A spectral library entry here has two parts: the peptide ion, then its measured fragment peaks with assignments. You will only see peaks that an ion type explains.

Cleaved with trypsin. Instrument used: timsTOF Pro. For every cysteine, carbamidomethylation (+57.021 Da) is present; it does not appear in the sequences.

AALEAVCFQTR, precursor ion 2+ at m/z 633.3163
(551.286,0.18) = y4
(624.305,0.13) = prec-H2O²⁺
(711.317,1.00) = y5
(810.385,0.44) = y6
(881.421,0.53) = y7
(992.453,0.13) = y8-H2O
(1010.463,0.18) = y8
Confidence: 0.99